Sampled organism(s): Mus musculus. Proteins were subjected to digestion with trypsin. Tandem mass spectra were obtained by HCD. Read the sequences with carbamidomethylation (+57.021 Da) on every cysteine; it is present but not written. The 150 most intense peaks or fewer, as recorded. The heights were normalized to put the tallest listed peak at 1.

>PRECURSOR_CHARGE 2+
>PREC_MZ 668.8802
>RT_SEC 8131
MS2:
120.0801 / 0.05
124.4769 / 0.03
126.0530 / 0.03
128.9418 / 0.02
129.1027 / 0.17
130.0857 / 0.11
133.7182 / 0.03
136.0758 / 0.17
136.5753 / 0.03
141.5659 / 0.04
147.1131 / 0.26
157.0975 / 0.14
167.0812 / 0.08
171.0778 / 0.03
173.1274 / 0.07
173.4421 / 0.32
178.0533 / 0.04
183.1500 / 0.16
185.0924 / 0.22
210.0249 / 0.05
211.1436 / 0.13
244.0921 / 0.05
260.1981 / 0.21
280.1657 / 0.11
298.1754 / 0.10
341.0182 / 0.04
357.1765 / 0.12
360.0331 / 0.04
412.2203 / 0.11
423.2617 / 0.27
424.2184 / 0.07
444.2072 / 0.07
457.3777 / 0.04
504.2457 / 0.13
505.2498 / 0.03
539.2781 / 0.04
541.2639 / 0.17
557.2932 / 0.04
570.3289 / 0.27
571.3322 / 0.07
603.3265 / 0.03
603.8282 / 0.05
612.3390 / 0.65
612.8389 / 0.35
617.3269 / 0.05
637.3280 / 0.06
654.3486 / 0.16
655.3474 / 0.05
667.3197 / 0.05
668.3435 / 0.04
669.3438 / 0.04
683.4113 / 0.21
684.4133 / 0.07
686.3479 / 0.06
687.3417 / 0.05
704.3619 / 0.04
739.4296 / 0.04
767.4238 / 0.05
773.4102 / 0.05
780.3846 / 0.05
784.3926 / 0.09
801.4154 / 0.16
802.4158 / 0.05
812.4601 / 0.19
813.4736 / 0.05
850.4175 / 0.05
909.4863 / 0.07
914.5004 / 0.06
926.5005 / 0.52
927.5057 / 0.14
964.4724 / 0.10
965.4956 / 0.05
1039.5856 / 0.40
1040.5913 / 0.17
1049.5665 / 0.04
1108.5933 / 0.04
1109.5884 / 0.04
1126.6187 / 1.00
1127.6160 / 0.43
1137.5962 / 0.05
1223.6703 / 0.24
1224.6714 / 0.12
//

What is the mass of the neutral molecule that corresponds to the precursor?
M = (m/z − 1.00728) × 2 = 1335.746 Da.

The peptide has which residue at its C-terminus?
Lysine [K].

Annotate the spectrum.
120.0801 -> F immonium, 129.1027 -> y1-H2O, 130.0857 -> y1-NH3, 136.0758 -> Y immonium, 147.1131 -> y1, 157.0975 -> internal PS-CO, 167.0812 -> internal PS-H2O, 183.1500 -> a2, 185.0924 -> internal PS, 211.1436 -> b2, 244.0921 -> internal NE, 260.1981 -> y2, 280.1657 -> b3-H2O, 298.1754 -> b3, 357.1765 -> internal LNE, 412.2203 -> internal PSLN, 423.2617 -> y3, 444.2072 -> internal SLNE, 504.2457 -> internal NELF, 505.2498 -> internal NELF isotope, 541.2639 -> internal PSLNE, 570.3289 -> y4, 571.3322 -> y4 isotope, 603.3265 -> y10-H2O(2+), 603.8282 -> y10-NH3(2+), 612.3390 -> y10(2+), 612.8389 -> y10(2+) isotope, 637.3280 -> b6-NH3, 654.3486 -> b6, 655.3474 -> b6 isotope, 683.4113 -> y5, 684.4133 -> y5 isotope, 767.4238 -> b7, 812.4601 -> y6, 914.5004 -> b8, 926.5005 -> y7, 927.5057 -> y7 isotope, 1039.5856 -> y8, 1040.5913 -> y8 isotope, 1126.6187 -> y9, 1127.6160 -> y9 isotope, 1223.6703 -> y10, 1224.6714 -> y10 isotope

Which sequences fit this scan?
1) IPSLNELFYLK | high, 99%

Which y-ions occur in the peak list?
y1, y2, y3, y4, y5, y6, y7, y8, y9 and y10.

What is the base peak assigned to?
m/z 1126.6187 is assigned as y9, that is, the last 9 residues (SLNELFYLK), charge 1+.

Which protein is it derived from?
Cilia- and flagella-associated protein 410 (Cfap410, Q8C6G1), residues 74 to 84.